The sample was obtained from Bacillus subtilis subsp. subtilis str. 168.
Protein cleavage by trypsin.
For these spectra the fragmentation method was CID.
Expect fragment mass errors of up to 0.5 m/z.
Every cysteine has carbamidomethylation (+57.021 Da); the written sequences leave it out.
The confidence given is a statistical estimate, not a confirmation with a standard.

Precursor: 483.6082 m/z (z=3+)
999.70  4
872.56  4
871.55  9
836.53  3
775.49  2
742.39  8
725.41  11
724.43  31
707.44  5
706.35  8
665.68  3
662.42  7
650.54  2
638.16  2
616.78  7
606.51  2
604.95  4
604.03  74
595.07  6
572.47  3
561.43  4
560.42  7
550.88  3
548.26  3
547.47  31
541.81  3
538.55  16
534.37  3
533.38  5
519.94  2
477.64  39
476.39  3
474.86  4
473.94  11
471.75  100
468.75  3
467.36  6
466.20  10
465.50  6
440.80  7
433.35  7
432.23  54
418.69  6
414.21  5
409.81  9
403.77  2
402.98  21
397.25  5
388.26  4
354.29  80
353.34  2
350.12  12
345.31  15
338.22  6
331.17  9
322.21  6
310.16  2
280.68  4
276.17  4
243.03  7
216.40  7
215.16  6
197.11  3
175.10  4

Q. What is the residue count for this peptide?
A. It has 12 residues.

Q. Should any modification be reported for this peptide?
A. None to report.

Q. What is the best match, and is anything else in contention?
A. EILEKEFKTGVR (prob. 0.99)

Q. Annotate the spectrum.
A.
m/z 354.29: y6^2
m/z 604.03: y10^2
m/z 432.23: y4
m/z 477.64: precursor-H2O^3
m/z 547.47: y9^2
m/z 402.98: y10^3
m/z 538.55: y9-H2O^2
m/z 345.31: y6-H2O^2
m/z 473.94: y8-H2O^2
m/z 331.17: y3
m/z 409.81: y7-H2O^2
m/z 742.39: b6
m/z 243.03: b2
m/z 560.42: y5
m/z 433.35: y4 13C
m/z 215.16: a2
m/z 418.69: y7^2
m/z 338.22: b3-H2O
m/z 414.21: y4-H2O
m/z 280.68: y5^2
m/z 175.10: y1
m/z 561.43: y5 13C
m/z 836.53: y7

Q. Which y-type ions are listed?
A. y1, y3, y4, y5, y6, y7, y9 and y10.

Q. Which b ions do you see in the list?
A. b2 and b6.

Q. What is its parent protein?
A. Cell cycle protein GpsB (gpsB, P0CI74), residues 12 to 23.

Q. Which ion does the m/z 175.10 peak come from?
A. The signal at m/z 175.10 is annotated y1: the last residue (R), charge 1+.